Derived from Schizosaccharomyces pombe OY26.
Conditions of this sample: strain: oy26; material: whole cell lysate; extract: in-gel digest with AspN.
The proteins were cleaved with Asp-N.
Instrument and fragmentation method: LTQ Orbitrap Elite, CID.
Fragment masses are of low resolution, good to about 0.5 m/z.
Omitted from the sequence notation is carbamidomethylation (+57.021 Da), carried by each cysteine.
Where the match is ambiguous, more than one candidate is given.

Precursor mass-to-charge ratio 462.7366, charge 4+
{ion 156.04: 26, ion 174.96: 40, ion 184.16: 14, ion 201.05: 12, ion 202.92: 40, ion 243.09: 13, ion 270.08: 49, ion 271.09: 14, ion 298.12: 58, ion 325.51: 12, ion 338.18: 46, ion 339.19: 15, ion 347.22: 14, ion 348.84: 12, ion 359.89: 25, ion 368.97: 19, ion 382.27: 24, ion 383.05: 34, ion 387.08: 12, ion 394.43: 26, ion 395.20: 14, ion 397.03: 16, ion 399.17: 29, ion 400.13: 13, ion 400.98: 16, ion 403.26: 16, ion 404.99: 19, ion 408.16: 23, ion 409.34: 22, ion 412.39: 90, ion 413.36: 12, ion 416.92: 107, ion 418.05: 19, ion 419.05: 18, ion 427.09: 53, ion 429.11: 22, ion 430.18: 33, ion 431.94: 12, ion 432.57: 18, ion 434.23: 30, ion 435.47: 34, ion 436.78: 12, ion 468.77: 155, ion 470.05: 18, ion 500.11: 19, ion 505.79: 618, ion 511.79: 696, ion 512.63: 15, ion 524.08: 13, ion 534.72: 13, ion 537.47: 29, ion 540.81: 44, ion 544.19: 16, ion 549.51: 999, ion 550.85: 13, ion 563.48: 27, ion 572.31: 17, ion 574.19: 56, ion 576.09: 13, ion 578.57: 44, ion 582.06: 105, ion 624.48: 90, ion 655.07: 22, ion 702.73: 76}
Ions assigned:
338.18  y2 +YR
624.48  y10 2+
416.92  y10 3+
468.77  y12 3+ +GV
511.79  y13 3+ +E
549.51  y14 3+ +L
202.92  b2 +DS
298.12  b3-H2O
427.09  b4-H2O
582.06  b11-NH3 2+
Call: DSLEGVTHALRTTEYR
Confidence in the match: very strong, 99%
Chemical formula: C78H126N24O28; Theoretical neutral mass: 1846.9173 Da; Cleavages seen: 5 of 15; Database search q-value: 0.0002; Organism: Schizosaccharomyces pombe; Precursor neutral mass: 1846.917 Da